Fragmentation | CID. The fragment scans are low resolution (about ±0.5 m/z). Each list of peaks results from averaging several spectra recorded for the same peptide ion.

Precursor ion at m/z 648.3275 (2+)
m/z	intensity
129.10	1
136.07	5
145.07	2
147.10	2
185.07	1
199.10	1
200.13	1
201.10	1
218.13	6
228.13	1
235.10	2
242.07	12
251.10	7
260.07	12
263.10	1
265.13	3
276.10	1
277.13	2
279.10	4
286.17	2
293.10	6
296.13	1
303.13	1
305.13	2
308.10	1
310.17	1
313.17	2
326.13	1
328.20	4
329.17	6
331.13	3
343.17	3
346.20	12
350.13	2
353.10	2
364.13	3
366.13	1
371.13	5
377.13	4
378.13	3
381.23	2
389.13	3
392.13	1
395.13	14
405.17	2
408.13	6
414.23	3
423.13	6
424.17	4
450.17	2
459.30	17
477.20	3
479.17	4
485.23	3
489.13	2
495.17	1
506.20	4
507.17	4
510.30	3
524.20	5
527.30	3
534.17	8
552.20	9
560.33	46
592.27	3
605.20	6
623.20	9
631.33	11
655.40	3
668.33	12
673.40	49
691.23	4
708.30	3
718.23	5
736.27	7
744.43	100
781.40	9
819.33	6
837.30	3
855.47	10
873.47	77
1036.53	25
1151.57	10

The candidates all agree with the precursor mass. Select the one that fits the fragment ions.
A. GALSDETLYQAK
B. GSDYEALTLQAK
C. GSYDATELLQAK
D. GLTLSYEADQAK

It is B, GSDYEALTLQAK.

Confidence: 99%
Explained peaks: 147.10 = y1; 218.13 = y2; 346.20 = y3; 459.30 = y4; 560.33 = y5; 673.40 = y6; 744.43 = y7; 873.47 = y8; 1036.53 = y9; 1151.57 = y10; 145.07 = b2; 260.07 = b3; 423.13 = b4; 552.20 = b5; 623.20 = b6; 736.27 = b7; 837.30 = b8; 329.17 = y3-NH3; 655.40 = y6-H2O; 855.47 = y8-H2O; 242.07 = b3-H2O; 405.17 = b4-H2O; 534.17 = b5-H2O; 605.20 = b6-H2O; 718.23 = b7-H2O; 819.33 = b8-H2O; 395.13 = a4; 524.20 = a5; 708.30 = a7; 136.07 = immonium Y